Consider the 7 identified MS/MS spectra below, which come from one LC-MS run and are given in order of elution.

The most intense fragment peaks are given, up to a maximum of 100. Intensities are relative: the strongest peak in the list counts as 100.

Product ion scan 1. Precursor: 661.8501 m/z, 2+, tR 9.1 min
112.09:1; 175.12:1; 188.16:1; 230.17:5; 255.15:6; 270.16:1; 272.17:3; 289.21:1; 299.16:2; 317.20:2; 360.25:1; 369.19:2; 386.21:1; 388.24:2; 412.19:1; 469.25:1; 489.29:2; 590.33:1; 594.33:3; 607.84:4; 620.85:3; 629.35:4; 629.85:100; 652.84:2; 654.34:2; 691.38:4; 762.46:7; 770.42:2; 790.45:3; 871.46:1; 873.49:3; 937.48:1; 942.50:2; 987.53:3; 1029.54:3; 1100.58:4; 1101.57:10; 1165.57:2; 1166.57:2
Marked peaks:
ion	m/z
y1	175.12
y2	272.17
y3	386.21
b1	317.20
b2	388.24
b3	489.29
b4	590.33
b5	691.38
b6	790.45
b7	937.48
y2-NH3	255.15
y3-NH3	369.19
y4-CH4SO	469.25
y7-CH4SO	770.42
y8-CH4SO	871.46
y9-CH4SO	942.50
b7-CH4SO	873.49
b8-CH4SO	987.53
a1	289.21
a2	360.25
a6	762.46
parent-CH4SO++	629.85
parent-H2O++	652.84
Imm-R-NH3	112.09
intact tag	230.17
Hits: {"[+229.1629]-SATTTVM[+15.9949]NPR": "99%"}

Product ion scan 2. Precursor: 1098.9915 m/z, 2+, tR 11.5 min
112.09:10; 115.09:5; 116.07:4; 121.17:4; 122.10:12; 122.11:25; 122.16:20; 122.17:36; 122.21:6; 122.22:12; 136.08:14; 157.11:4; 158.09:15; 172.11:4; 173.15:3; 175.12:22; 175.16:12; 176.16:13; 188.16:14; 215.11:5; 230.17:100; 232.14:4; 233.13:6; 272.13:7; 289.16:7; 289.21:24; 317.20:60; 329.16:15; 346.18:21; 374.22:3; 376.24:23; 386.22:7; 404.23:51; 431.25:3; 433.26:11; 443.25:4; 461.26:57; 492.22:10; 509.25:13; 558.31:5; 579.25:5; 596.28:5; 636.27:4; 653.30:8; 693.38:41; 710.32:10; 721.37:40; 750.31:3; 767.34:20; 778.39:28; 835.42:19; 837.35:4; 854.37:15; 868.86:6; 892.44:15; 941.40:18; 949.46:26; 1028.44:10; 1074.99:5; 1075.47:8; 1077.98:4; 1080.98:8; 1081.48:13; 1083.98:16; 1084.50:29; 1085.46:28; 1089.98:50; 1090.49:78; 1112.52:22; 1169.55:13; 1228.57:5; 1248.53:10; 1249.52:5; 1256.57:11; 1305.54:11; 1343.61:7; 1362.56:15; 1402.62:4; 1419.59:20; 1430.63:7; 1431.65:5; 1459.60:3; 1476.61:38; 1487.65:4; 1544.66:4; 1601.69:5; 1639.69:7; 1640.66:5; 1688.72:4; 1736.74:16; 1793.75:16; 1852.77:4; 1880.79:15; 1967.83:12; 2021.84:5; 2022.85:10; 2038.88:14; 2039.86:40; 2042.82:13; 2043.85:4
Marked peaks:
ion	m/z
y1	175.12
y2	232.14
y3	289.16
y4	346.18
y5	509.25
y6	596.28
y7	653.30
y8	710.32
y9	767.34
y10	854.37
y11	941.40
y12	1028.44
y13	1085.46
y14	1248.53
y15	1305.54
y16	1362.56
y17	1419.59
y18	1476.61
y19	1639.69
y20	1736.74
y20++	868.86
y21	1793.75
y22	1880.79
b1	317.20
b2	404.23
b3	461.26
b4	558.31
b5	721.37
b6	778.39
b7	835.42
b8	892.44
b9	949.46
b10	1112.52
b11	1169.55
b12	1256.57
b13	1343.61
b14	1430.63
b15	1487.65
b16	1544.66
b17	1601.69
b18	1688.72
b22	2022.85
y1-H2O	157.11
y1-NH3	158.09
y2-NH3	215.11
y3-NH3	272.13
y4-NH3	329.16
y5-NH3	492.22
y6-NH3	579.25
y7-NH3	636.27
y9-NH3	750.31
y10-NH3	837.35
y18-NH3	1459.60
b2-H2O	386.22
b3-H2O	443.25
a1	289.21
a2	376.24
a3	433.26
a5	693.38
parent-H2O++	1089.98
parent-NH3++	1090.49
Imm-R-NH3	112.09
Imm-Y	136.08
intact tag	230.17
Hits: {"[+229.1629]-SSGPYGGGGYGSSSGGGSYGGGR": "99%"}

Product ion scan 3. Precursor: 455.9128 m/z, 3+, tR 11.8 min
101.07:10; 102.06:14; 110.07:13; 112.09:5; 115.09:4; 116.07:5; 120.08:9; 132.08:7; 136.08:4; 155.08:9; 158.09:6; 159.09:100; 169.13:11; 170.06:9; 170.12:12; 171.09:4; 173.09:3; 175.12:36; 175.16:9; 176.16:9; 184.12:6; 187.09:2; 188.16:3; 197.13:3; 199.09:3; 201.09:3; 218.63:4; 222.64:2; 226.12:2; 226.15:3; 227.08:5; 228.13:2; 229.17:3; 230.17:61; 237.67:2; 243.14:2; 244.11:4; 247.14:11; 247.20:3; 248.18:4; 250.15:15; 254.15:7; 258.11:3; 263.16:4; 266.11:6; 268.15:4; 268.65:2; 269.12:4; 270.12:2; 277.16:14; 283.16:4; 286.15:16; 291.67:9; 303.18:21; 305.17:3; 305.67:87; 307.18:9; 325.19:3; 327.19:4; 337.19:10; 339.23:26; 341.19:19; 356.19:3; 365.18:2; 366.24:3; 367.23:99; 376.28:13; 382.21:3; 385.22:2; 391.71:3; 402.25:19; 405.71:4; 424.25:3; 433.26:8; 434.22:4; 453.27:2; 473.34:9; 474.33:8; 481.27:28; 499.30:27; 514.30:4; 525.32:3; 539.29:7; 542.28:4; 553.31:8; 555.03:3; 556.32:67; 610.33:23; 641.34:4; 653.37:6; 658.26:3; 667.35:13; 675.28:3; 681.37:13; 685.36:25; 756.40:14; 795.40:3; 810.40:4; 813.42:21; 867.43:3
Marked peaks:
ion	m/z
y1	175.12
y2	303.18
y3	402.25
y4	499.30
y4++	250.15
y5	556.32
y6	685.36
y7	756.40
y8	813.42
b1	367.23
b1++	184.12
b2	553.31
b2++	277.16
b3	610.33
b3++	305.67
b4	681.37
b4++	341.19
b5	810.40
b5++	405.71
b6	867.43
b6++	434.22
y1-NH3	158.09
y2-NH3	286.15
y3-NH3	385.22
y5-NH3	539.29
y6-H2O	667.35
y8-H2O	795.40
a1	339.23
a2	525.32
a4	653.37
internal GP	155.08
internal PV-CO	169.13
internal AE-CO	173.09
internal PV	197.13
internal AE	201.09
internal VQ	228.13
internal WG	244.11
internal GAE	258.11
internal PVQ	325.19
internal GPVQ	382.21
Imm-Q	101.07
Imm-E	102.06
Imm-H	110.07
Imm-R-NH3	112.09
Imm-W	159.09
intact tag	230.17
Hits: {"[+229.1629]-HWGAEGPVQR": "99%"}

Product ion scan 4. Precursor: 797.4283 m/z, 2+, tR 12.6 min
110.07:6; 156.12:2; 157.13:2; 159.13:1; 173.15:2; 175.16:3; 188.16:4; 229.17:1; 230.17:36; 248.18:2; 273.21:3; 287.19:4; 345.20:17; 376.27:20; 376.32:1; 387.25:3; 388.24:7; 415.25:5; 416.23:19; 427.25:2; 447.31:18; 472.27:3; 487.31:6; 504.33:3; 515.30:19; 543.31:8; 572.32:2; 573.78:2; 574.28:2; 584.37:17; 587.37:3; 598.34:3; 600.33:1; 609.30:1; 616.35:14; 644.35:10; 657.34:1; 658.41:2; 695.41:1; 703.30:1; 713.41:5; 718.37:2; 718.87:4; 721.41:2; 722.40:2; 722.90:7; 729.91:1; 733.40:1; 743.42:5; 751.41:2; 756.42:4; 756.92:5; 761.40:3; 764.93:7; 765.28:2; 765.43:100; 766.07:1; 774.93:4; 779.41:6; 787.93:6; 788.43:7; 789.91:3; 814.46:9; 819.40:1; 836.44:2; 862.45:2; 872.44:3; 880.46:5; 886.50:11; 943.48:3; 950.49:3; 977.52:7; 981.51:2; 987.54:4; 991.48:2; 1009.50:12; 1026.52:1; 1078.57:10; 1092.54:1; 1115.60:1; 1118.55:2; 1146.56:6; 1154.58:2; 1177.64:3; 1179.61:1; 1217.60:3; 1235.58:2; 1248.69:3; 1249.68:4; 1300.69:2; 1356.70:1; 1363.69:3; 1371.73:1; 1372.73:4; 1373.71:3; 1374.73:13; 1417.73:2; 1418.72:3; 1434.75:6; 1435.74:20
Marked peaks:
ion	m/z
y1	376.27
y2	504.33
y4	722.40
y6	950.49
y9	1179.61
b1	287.19
b2	415.25
b3	472.27
b4	543.31
b5	644.35
b7	872.44
b8	943.48
y2-NH3	487.31
y3-CH4SO	587.37
y4-CH4SO	658.41
y6-CH4SO	886.50
y7-CH4SO	987.54
y9-CH4SO	1115.60
b9-CH4SO	1026.52
b10-CH4SO	1154.58
a2	387.25
parent-CH4SO++	765.43
parent-H2O++	788.43
intact tag	230.17
Hits: {"[+229.1629]-GQGATPMAM[+15.9949]QK[+229.1629]": "90%"}
Probable second peptide in the scan: [+229.1629]-DAVTYTEHAK[+229.1629], 2+, precursor 796.94. Ions: b2 416.23, y2 447.31, b3 515.30, y3 584.37, b4 616.35, y4 713.41, b5 779.41, y5 814.46, b6 880.46, y6 977.52, b7 1009.50, y7 1078.57, b8 1146.56, y8 1177.64, b9 1217.60

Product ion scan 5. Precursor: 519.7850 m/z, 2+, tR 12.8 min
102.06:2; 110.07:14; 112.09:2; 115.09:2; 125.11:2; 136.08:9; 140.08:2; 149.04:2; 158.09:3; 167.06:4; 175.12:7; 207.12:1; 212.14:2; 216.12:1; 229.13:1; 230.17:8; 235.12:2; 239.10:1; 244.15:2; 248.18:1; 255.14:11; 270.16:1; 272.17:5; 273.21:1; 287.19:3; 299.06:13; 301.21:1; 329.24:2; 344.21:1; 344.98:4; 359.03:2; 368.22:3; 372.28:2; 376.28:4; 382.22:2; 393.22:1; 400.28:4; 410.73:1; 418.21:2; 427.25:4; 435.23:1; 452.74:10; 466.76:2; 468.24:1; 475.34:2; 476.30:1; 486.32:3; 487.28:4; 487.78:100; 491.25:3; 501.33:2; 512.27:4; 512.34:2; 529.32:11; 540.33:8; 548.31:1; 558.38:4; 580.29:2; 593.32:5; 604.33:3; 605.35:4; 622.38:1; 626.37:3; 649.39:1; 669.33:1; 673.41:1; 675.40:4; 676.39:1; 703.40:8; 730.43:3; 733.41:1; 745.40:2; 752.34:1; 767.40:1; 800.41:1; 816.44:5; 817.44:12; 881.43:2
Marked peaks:
ion	m/z
y1	175.12
y2	272.17
y3	435.23
y4	548.31
b1	287.19
b2	344.21
b3	491.25
b4	604.33
b5	767.40
y1-NH3	158.09
y2-NH3	255.14
y3-NH3	418.21
b3-CH4SO	427.25
b4-CH4SO	540.33
b5-CH4SO	703.40
parent-CH4SO++	487.78
Imm-R-NH3	112.09
Imm-Y	136.08
intact tag	230.17
Hits: {"[+229.1629]-GGM[+15.9949]LYPR": "90%"}
Probable second peptide in the scan: [+229.1629]-VFEAGAGDGHNPR, 3+, precursor 519.27. Ions: y5 580.29, b3 605.35, b4 676.39, b5 733.41, y7 752.34

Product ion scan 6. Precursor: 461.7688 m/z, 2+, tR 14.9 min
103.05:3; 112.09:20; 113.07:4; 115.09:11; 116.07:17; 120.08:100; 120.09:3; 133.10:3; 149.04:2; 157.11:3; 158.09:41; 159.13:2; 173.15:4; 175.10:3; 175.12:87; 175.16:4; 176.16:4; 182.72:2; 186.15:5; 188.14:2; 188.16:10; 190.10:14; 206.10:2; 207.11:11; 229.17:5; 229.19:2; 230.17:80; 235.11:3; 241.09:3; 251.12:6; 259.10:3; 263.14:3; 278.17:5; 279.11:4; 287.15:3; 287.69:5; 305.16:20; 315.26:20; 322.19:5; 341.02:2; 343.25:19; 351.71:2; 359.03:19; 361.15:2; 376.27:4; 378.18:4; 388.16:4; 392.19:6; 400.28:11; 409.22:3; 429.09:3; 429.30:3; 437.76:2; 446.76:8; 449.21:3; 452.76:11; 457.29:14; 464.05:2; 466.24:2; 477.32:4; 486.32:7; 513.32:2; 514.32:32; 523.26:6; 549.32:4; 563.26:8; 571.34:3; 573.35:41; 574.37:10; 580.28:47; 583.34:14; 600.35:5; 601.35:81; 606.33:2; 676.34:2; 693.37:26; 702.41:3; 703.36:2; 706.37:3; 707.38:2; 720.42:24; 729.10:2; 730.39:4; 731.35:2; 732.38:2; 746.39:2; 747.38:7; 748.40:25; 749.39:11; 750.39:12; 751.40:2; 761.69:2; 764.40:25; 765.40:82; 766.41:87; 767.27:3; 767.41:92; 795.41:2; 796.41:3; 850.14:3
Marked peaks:
ion	m/z
y1	175.12
y2	322.19
y3	409.22
y4	466.24
y5	523.26
y6	580.28
b1	343.25
b2	400.28
b3	457.29
b4	514.32
b5	601.35
y1-H2O	157.11
y1-NH3	158.09
y2-NH3	305.16
y3-NH3	392.19
y4-NH3	449.21
y6-NH3	563.26
b5-H2O	583.34
a1	315.26
a3	429.30
a4	486.32
a5	573.35
parent-H2O++	452.76
internal GGGS	259.10
Imm-R-NH3	112.09
Imm-F	120.08
intact tag	230.17
Hits: {"[+229.1629]-LGGGSFR": "99%"}

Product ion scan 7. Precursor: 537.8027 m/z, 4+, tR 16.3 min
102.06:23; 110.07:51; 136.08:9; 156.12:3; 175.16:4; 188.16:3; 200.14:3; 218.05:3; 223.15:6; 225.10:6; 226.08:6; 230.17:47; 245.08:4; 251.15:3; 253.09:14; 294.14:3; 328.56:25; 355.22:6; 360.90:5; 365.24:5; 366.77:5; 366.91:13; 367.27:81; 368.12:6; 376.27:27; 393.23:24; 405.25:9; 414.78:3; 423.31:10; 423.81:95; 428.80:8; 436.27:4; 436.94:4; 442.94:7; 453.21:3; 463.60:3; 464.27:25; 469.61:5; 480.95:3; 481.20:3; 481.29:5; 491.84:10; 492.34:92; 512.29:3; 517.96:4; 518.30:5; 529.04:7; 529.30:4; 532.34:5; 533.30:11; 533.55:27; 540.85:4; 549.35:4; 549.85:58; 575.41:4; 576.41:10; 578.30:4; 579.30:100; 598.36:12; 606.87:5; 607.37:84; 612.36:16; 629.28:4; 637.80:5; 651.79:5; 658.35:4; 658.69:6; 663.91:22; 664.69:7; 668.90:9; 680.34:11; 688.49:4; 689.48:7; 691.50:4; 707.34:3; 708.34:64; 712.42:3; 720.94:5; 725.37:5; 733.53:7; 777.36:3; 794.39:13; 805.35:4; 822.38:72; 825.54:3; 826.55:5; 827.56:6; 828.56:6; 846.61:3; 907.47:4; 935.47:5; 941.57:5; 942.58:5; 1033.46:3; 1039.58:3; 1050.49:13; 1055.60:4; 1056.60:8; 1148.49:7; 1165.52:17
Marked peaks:
ion	m/z
y1	376.27
y2	733.53
y2++	367.27
y3	846.61
y3++	423.81
y4++	492.34
y4+++	328.56
y5++	549.85
y5+++	366.91
y6++	607.37
y6+++	405.25
y7++	663.91
y7+++	442.94
y8++	720.94
y8+++	480.95
b1	393.23
b2	464.27
b3	579.30
b4	708.34
b5	822.38
b6	935.47
b7	1050.49
b8	1165.52
b9++	651.79
y5-H2O++	540.85
y6-H2O++	598.36
y8-NH3++	712.42
b5-NH3	805.35
b7-NH3	1033.46
b8-NH3	1148.49
a1	365.24
a2	436.27
a4	680.34
a5	794.39
a6	907.47
parent-H2O++++	533.30
parent-NH3++++	533.55
internal HI-CO	223.15
internal DH-CO	225.10
internal DE	245.08
internal HI	251.15
internal DH	253.09
internal DDH	368.12
internal LDDH	481.20
Imm-E	102.06
Imm-H	110.07
Imm-Y	136.08
intact tag	230.17
y8+++ isotope	481.29
Hits: {"[+229.1629]-YADENLDDHIK[+229.1629]K[+229.1629]": "99%"}

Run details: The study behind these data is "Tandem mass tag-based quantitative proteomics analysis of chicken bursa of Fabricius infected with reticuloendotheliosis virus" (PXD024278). The sample comes from Gallus gallus. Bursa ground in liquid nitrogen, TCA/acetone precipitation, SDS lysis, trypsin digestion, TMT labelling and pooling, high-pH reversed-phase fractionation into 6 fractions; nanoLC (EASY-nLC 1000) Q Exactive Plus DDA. Experimental condition: strain: specific-pathogen-free chicken; material: bursa of Fabricius; fraction: 5. Peptides were produced with trypsin as the protease. Data were collected with HCD fragmentation on Q Exactive Plus.